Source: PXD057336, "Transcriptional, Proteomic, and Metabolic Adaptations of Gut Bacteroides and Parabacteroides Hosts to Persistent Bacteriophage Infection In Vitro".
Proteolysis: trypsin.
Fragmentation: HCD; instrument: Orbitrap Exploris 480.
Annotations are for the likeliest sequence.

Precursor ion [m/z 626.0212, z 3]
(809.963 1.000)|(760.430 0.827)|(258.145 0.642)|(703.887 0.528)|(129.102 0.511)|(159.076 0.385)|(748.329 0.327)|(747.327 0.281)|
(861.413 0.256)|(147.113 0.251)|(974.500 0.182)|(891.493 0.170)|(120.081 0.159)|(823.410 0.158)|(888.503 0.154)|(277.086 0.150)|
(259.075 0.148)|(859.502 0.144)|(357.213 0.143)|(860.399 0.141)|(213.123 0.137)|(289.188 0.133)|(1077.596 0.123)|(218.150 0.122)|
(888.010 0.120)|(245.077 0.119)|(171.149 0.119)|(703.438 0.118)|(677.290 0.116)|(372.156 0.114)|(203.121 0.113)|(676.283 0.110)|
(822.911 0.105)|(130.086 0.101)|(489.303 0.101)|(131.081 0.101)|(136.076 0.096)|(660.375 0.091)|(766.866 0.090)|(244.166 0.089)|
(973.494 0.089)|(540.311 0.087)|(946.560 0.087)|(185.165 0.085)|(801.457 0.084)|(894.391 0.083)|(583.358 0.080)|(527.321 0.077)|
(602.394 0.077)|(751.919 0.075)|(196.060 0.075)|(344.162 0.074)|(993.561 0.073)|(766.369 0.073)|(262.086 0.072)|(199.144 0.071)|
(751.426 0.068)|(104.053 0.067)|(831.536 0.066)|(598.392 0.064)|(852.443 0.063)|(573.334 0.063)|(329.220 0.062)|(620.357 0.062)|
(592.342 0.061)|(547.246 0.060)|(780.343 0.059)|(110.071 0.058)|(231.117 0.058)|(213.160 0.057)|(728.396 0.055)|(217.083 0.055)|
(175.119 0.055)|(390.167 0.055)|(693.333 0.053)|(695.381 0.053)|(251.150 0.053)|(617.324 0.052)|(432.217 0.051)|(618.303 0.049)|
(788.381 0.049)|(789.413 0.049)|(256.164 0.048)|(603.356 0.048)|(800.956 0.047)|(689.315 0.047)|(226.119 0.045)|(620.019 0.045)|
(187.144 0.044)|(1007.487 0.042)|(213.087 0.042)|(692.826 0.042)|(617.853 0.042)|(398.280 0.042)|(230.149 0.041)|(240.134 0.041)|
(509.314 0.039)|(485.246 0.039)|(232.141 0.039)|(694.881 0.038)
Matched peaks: 104.05 [Imm-M] | 129.10 [y1-H2O] | 130.09 [y1-NH3] | 131.08 [a2] | 147.11 [y1] | 159.08 [b2] | 171.15 [int VV-CO] | 185.17 [int VL-CO] | 199.14 [int VV] | 213.16 [int VL] | 218.15 [y2] | 230.15 [a3] | 240.13 [b3-H2O] | 256.16 [int GVV] | 258.15 [b3] | 289.19 [y3] | 329.22 [a4] | 357.21 [b4] | 489.30 [y5] | 540.31 [y15 3+] | 573.33 [y16 3+] | 592.34 [y17 3+] | 602.39 [y6] | 603.36 [y11 2+] | 620.02 [precursor-H2O 3+] | 620.36 [precursor-H2O 3+ isotope] | 660.38 [y12 2+] | 694.88 [y13-H2O 2+] | 695.38 [y13-NH3 2+] | 703.44 [y7] | 703.89 [y13 2+] | 751.43 [y14-H2O 2+] | 751.92 [y14-NH3 2+] | 760.43 [y14 2+] | 800.96 [y15-H2O 2+] | 801.46 [y15-NH3 2+] | 809.96 [y15 2+] | 831.54 [y8] | 859.50 [y16 2+] | 888.01 [y17 2+] | 946.56 [y9] | 1077.60 [y10]
What it could be:
#1 TGVVLSNKMDKTITVAAK (prob. 99%)
PTMs: none; Formula: C81H146N22O26S; Theoretical neutral mass: 1875.0499 Da; Precursor mass error: -4.3 ppm; Matched intensity: 57%; Bonds covered: 16 of 17; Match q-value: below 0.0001; Organism: Bacteroides xylanisolvens
Apparently also in the isolation window: EM[Oxidation]ILAEDAEGR (2+), giving 175.12 [y1] | 232.14 [y2] | 277.09 [b2] | 390.17 [b3] | 432.22 [y4] | 547.25 [y5] | 747.33 [y7] | 973.49 [y9]